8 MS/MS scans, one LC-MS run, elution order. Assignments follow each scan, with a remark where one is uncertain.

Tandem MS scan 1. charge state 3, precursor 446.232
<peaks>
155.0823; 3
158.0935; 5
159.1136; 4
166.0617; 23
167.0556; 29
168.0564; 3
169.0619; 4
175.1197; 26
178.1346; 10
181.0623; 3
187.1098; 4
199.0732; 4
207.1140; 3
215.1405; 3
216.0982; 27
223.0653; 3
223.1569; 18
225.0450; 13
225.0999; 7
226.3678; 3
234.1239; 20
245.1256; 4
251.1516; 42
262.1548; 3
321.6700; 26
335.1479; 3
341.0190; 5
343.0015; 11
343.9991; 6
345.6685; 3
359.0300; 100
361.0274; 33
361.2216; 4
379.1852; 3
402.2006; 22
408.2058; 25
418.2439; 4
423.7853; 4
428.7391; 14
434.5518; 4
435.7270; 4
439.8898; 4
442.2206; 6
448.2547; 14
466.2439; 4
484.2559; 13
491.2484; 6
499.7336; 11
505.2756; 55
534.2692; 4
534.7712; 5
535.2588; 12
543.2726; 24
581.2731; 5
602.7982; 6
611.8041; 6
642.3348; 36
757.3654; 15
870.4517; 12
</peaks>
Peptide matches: {"LHSQLDHGSVSR isolated at M+1": "99%"}
PTMs: none
Cleavages seen: 10 of 11
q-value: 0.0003
Fragment assignments: 158.0935 y1-17 | 159.1136 int SV-28 | 175.1197 y1 | 187.1098 int SV | 216.0982 int SQ | 223.1569 a2 | 225.0999 int HS | 245.1256 y2-17 | 251.1516 b2 | 262.1548 y2 | 321.6700 y6^2 | 361.2216 y3 | 379.1852 y7^2 | 408.2058 y11^3 | 435.7270 y8^2 | 448.2547 y4 | 466.2439 b4 | 491.2484 y9-17^2 | 505.2756 y5 | 534.2692 y10-18^2 | 534.7712 y10-18^2 M+1 | 543.2726 y10^2 | 602.7982 y11-18^2 | 611.8041 y11^2 | 642.3348 y6 | 757.3654 y7 | 870.4517 y8

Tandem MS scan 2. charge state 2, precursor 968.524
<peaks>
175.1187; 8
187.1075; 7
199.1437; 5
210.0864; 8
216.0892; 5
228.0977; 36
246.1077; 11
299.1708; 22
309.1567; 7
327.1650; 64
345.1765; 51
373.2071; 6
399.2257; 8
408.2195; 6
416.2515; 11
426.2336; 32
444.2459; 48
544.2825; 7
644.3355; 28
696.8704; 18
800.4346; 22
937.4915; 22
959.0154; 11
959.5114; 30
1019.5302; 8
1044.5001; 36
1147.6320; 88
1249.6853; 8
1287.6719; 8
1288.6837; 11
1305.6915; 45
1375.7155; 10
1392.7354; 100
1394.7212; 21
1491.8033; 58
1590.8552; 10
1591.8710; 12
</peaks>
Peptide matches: {"ASSVVVSGTPIHRPNGQTK isolated at M+1": "99%"}
PTMs: none
Cleavages seen: 9 of 18
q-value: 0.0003
Fragment assignments: 187.1075 int SV | 199.1437 int VV | 228.0977 b3-18 | 246.1077 b3 | 327.1650 b4-18 | 345.1765 b4 | 373.2071 int SSVV | 416.2515 a5 | 426.2336 b5-18 | 444.2459 b5 | 644.3355 y6 | 696.8704 y13^2 | 800.4346 y7 | 937.4915 y8 | 959.0154 prec-18^2 | 959.5114 prec-17^2 | 1147.6320 y10 | 1288.6837 y12-17 | 1305.6915 y12 | 1375.7155 y13-17 | 1392.7354 y13 | 1491.8033 y14 | 1590.8552 y15 | 1591.8710 y15 M+1

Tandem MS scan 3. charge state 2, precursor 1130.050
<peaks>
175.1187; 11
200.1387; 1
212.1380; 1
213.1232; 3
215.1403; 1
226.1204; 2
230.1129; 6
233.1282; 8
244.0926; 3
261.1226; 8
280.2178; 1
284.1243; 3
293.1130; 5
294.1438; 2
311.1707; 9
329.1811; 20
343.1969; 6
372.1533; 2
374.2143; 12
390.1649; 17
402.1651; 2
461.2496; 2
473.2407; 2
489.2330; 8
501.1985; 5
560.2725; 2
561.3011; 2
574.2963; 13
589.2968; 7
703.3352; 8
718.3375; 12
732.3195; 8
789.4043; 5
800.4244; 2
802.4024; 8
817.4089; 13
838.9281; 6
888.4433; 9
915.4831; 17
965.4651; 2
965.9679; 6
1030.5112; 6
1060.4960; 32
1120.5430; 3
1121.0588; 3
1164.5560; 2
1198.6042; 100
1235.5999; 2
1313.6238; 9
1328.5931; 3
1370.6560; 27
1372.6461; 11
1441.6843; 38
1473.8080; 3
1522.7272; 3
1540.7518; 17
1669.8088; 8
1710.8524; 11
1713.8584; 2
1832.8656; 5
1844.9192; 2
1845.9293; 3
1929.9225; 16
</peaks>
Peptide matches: {"KAEPYEVAGDPADIVEAEAQR isolated at M+1": "99%"}
PTMs: none
Cleavages seen: 16 of 20
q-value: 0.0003
Fragment assignments: 175.1187 y1 | 200.1387 b2 | 233.1282 int PY-28 | 244.0926 int AGD | 261.1226 int PY | 284.1243 int DPA | 293.1130 int YE | 311.1707 b3-18 | 329.1811 b3 | 372.1533 int EPY-18 | 374.2143 y3 | 390.1649 int EPY | 489.2330 int PYEV | 560.2725 int PYEVA | 561.3011 a5 | 574.2963 y5 | 589.2968 b5 | 703.3352 y6 | 718.3375 b6 | 802.4024 y7 | 817.4089 b7 | 888.4433 b8 | 915.4831 y8 | 965.4651 y18^2 | 965.9679 y18^2 M+1 | 1030.5112 y9 | 1060.4960 b10 | 1120.5430 prec-18^2 | 1198.6042 y11 | 1313.6238 y12 | 1370.6560 y13 | 1441.6843 y14 | 1522.7272 y15-18 | 1540.7518 y15 | 1669.8088 y16 | 1832.8656 y17 | 1929.9225 y18

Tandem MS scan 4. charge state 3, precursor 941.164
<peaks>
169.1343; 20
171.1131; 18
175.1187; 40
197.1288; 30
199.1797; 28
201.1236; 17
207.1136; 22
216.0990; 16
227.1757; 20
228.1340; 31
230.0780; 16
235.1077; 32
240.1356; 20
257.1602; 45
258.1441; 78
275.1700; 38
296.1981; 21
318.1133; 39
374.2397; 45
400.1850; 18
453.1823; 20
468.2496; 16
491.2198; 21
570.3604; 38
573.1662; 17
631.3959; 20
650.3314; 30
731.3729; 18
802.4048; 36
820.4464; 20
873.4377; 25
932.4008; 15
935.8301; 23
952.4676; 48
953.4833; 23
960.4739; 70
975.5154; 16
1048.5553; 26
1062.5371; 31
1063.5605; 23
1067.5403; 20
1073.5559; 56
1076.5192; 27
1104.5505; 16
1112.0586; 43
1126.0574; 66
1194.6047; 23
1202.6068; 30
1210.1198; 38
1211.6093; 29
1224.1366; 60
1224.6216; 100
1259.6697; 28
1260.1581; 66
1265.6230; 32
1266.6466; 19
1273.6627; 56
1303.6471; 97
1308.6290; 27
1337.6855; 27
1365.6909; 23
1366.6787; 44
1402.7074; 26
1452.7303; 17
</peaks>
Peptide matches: {"AYVTSDALRGEQMLRPDFTVPVVQK isolated at M+1": "90%"}
PTMs: none
Cleavages seen: 7 of 24
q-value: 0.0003
Fragment assignments: 207.1136 a2 | 235.1077 b2 | 257.1602 y2-18 | 258.1441 y2-17 | 275.1700 y2 | 296.1981 int VPV | 374.2397 y3 | 570.3604 y5 | 820.4464 y14-18^2 | 952.4676 b17^2 | 960.4739 b9-17 | 1048.5553 y18-17^2 | 1067.5403 b19-18^2 | 1076.5192 b19^2 | 1126.0574 b20^2 | 1224.1366 b22^2 | 1273.6627 b23^2 | 1337.6855 b24^2

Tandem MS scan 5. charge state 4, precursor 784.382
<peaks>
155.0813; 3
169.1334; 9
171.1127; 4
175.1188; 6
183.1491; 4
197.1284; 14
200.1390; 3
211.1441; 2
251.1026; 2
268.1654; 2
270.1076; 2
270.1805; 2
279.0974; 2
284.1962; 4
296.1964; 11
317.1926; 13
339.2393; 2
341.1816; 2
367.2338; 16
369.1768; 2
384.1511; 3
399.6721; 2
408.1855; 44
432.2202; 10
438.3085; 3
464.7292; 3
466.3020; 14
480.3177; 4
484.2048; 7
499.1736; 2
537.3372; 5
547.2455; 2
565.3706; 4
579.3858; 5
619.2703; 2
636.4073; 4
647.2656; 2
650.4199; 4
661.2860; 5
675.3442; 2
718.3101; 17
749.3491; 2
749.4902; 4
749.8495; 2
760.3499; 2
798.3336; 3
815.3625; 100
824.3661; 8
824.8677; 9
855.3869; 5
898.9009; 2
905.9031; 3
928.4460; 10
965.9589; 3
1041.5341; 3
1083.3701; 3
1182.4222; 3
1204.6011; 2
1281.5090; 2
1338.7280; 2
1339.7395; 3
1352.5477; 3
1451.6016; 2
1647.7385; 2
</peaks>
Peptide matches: {"LGIPVVAVVDTNC[Carbamidomethyl]SPDGVDYIIPGNDDAAR with a sodium ion in place of a proton (+21.982 Da); the site is not settled": "90%"}
Fragment assignments: 155.0813 int PG | 169.1334 int PV-28 | 171.1127 b2 | 175.1188 y1 | 183.1491 int IP-28 | 197.1284 int PV | 211.1441 int IP | 268.1654 int GIP | 270.1076 int PDG | 270.1805 int VVA | 284.1962 b3 | 296.1964 int PVV | 317.1926 y3 | 367.2338 int GIPV | 369.1768 int PDGV | 384.1511 int PGND | 399.6721 y8-17^2 | 408.1855 y8^2 | 432.2202 y4 | 464.7292 y9^2 | 466.3020 int PVVAV | 480.3177 b5 | 499.1736 int PGNDD | 547.2455 y5 | 565.3706 int PVVAVV | 579.3858 b6 | 650.4199 b7 | 661.2860 y6 | 718.3101 y7 | 749.3491 y14^2 | 749.4902 b8 | 749.8495 y14^2 M+1 | 798.3336 y8-17 | 815.3625 y8 | 855.3869 y16^2 | 898.9009 y17^2 | 928.4460 y9 | 1041.5341 y10 | 1204.6011 y11

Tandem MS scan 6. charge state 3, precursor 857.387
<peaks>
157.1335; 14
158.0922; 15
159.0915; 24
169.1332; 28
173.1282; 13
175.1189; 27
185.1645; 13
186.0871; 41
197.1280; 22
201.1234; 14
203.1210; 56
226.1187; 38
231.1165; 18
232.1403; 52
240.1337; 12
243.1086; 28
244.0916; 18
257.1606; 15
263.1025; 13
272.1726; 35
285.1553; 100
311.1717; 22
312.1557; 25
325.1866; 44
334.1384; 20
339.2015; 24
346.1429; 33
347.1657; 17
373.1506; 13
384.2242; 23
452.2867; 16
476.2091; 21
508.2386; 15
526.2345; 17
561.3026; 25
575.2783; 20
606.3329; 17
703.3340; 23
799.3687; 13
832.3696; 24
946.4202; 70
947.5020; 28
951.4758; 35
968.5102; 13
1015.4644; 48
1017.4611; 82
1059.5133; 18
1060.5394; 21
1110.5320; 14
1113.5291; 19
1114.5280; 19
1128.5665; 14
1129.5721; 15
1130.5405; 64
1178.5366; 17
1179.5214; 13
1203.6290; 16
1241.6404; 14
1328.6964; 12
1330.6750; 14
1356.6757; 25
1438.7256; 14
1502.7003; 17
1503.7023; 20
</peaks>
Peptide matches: {"MVDFAGWEMPVQYPMGIM[Oxidation]GEHK isolated at M+1": "40%", "MVDFAGWEMPVQYPM[Oxidation]GIMGEHK isolated at M+1": "30%"}
Same sequence; the site is what is uncertain.
Fragment assignments under the best match: 159.0915 immonium W | 203.1210 a2 | 231.1165 b2 | 346.1429 b3 | 508.2386 y9^2 | 703.3340 y12^2 | 951.4758 y9-64 | 1015.4644 y9 | 1114.5280 y10-64 | 1178.5366 y10 | 1502.7003 y13 | 1503.7023 y13 M+1

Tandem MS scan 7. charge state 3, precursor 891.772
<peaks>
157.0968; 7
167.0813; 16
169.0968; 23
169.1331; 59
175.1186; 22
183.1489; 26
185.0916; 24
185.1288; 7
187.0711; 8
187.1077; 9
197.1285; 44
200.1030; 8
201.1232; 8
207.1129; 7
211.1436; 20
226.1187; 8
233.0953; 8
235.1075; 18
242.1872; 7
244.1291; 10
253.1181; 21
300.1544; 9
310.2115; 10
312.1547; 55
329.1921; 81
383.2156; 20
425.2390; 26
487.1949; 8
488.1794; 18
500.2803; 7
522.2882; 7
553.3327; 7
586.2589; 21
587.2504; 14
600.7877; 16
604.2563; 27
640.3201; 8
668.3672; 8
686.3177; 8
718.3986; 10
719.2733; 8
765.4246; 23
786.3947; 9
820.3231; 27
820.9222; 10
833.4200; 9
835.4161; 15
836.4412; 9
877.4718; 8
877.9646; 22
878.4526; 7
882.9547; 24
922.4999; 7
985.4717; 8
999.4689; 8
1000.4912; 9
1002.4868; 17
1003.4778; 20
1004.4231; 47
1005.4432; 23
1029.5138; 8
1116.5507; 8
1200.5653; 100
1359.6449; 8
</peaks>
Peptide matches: {"EGFGNVVVEALAQGTPVLATDC[Carbamidomethyl]DGPR isolated at M+1": "90%"}
PTMs: carbamidomethylation on C22
Cleavages seen: 7 of 25
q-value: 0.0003
Fragment assignments: 175.1186 y1 | 187.0711 b2 | 300.1544 int VEA | 310.2115 int PVL | 329.1921 y3 | 487.1949 b5-18 | 488.1794 b5-17 | 586.2589 b6-18 | 587.2504 b6-17 | 600.7877 y11^2 | 686.3177 b7-17 | 719.2733 y6 | 820.3231 y7 | 1002.4868 b10 | 1200.5653 y11

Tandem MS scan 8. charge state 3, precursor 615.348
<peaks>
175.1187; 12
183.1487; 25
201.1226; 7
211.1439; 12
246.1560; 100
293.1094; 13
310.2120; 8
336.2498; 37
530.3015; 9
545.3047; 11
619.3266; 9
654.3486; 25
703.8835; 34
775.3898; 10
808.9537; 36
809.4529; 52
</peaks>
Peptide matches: {"AGVPLVAGISDLLAALDAR + a sodium ion in place of a proton (+21.982 Da) (site open)": "40%"}
Fragment assignments: 175.1187 y1 | 183.1487 int PL-28 | 201.1226 int IS | 211.1439 int PL | 246.1560 y2 | 310.2120 int VPL | 545.3047 y5 | 654.3486 y13^2 | 703.8835 y14^2 | 808.9537 y16^2 | 809.4529 y16^2 M+1

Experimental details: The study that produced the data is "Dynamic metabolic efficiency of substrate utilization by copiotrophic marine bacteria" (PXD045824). The study covers Alteromonas macleodii and Ruegeria pomeroyi DSS-3. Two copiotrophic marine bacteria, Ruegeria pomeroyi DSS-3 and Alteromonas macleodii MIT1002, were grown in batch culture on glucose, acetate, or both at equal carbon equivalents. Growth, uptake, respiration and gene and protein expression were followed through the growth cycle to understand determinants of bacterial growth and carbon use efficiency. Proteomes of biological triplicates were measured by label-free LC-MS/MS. Proteolysis: trypsin. Mass spectrometer: Orbitrap Fusion.